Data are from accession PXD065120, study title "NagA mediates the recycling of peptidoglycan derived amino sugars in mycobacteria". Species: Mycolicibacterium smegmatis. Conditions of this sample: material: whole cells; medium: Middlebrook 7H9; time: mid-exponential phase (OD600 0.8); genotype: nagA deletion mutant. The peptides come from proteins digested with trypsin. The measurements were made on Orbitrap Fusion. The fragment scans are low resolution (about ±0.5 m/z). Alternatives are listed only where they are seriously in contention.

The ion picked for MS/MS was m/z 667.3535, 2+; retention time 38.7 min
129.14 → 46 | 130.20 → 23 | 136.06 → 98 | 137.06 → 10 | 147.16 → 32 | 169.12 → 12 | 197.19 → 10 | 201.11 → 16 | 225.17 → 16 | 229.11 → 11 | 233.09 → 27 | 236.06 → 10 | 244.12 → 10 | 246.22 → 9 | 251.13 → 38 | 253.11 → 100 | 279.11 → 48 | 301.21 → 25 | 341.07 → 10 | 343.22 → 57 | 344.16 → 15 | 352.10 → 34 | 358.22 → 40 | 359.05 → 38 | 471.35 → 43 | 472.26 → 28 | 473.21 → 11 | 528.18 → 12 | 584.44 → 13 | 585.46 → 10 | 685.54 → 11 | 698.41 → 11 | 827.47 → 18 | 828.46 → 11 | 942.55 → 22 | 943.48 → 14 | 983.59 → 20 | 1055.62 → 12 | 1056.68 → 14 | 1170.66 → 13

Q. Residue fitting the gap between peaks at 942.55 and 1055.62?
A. It works out to 113.07, which fits leucine or isoleucine (L/I) (residue mass 113.08).

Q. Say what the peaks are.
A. 147.16: y1 +K; 246.22: y2 +V; 343.22: y3 +P; 471.35: y4 +K; 584.44: y5 +L; 698.41: y6 +N; 827.47: y7 +E; 942.55: y8 +D; 1055.62: y9 +L; 1170.66: y10 +D; 279.11: b2 +YD; 129.14: y1-H2O; 229.11: y2-NH3; 251.13: a2; 828.46: y7 13C; 943.48: y8 13C

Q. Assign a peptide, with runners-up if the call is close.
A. YDLDENLKPVK
Probability: 0.99

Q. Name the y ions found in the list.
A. y1, y2, y3, y4, y5, y6, y7, y8, y9 and y10.

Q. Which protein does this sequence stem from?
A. 2,3-bisphosphoglycerate-dependent phosphoglycerate mutase (gpmA, A0QR00), residues 212 to 222.

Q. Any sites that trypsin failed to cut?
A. There are none.